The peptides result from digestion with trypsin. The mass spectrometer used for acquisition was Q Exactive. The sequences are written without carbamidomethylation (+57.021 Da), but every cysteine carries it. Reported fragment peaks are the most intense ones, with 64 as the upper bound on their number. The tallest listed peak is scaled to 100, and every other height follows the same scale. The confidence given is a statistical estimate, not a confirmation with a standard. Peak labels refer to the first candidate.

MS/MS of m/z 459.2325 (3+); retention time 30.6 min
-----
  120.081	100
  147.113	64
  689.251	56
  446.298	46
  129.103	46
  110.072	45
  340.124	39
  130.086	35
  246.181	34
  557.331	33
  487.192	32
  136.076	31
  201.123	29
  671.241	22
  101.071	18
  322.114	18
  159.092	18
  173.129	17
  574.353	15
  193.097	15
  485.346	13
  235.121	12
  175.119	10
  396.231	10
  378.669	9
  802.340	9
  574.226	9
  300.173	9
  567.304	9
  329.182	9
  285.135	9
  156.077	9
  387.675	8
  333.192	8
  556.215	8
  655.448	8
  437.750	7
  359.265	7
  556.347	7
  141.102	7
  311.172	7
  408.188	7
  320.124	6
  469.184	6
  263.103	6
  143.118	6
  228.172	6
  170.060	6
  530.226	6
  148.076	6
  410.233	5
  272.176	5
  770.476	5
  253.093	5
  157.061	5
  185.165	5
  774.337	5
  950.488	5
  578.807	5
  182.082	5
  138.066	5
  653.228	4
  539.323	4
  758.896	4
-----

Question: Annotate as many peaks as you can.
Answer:
101.071 imm Q
110.072 imm H
120.081 imm F
129.103 y1-H2O
130.086 y1-NH3
147.113 y1
173.129 SL-CO internal
201.123 SL internal
228.172 y2-H2O
246.181 y2
253.093 DH internal
285.135 HF internal
311.172 LQS-H2O internal
322.114 b3-H2O
329.182 LQS internal
340.124 b3
359.265 y3
446.298 y4
469.184 b4-H2O
487.192 b4
556.215 b5-H2O
556.347 y5-H2O
557.331 y5-NH3
574.226 b5
574.353 y5
578.807 y10-NH3^2
671.241 b6-H2O
689.251 b6
774.337 a7
802.340 b7

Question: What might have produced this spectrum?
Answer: SDHFSDLQSLVK
Reliability: 0.99

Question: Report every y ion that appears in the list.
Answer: y1, y2, y3, y4 and y5.

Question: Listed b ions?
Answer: b3, b4, b5, b6 and b7.